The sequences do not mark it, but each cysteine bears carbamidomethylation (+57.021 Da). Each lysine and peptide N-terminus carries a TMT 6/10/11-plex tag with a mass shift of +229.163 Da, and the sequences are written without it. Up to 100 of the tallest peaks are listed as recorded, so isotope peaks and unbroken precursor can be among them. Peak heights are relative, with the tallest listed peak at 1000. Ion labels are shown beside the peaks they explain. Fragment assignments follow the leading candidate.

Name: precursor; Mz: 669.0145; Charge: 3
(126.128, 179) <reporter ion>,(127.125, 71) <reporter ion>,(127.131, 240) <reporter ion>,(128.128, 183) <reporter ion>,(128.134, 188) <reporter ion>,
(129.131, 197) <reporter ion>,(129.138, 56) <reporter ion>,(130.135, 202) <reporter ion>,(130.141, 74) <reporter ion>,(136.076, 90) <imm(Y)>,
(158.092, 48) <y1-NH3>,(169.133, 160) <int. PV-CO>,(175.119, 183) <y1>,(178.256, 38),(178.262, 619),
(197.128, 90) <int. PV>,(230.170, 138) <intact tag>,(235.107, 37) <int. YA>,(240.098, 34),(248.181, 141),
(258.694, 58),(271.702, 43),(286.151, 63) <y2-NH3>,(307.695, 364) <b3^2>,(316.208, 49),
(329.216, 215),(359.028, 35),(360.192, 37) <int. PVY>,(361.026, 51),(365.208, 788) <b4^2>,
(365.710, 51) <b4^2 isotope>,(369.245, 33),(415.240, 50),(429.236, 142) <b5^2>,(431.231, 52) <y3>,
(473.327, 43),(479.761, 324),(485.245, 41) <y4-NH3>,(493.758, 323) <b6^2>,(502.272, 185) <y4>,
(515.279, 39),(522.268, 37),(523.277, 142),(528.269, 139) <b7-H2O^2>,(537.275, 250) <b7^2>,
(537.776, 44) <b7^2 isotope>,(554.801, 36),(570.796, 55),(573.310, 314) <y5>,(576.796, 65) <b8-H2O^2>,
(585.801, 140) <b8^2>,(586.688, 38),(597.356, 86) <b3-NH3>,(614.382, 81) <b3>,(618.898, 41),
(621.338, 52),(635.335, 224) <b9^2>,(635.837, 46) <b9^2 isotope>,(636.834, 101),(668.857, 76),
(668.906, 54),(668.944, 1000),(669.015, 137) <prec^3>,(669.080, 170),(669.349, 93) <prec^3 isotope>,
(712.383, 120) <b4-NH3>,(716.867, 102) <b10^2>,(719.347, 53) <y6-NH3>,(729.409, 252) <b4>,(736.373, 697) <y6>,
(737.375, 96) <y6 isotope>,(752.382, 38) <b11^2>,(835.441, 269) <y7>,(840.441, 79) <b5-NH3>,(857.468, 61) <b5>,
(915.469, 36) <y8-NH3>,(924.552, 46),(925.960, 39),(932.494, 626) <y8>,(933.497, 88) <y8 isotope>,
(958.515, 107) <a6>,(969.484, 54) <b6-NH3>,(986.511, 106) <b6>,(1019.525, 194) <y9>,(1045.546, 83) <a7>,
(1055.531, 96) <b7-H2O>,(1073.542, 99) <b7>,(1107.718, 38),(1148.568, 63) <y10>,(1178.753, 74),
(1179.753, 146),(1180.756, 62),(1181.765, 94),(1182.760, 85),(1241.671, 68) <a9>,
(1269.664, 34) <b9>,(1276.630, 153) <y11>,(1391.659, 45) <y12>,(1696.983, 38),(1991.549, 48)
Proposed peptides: {"RLDDQESPVYAAQQR": "high, 99%"}
Precursor mass error: -0.5 ppm
Explained intensity: 69%
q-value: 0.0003
Taxon: Cricetulus griseus

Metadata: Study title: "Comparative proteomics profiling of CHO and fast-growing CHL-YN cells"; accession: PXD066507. Sample source (organism): Cricetulus griseus. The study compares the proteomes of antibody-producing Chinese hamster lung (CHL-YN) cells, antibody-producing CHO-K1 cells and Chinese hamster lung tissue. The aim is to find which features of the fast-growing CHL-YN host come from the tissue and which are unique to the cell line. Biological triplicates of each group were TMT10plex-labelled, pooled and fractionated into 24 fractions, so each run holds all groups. Recorded for this sample: tmt channels: CHO-K1-IgG cells, CHL-YN-IgG cells, lung tissue (triplicates); fraction: 23. Proteins were subjected to digestion with trypsin. Instrument used: Orbitrap Fusion Lumos. Fragmentation used: HCD.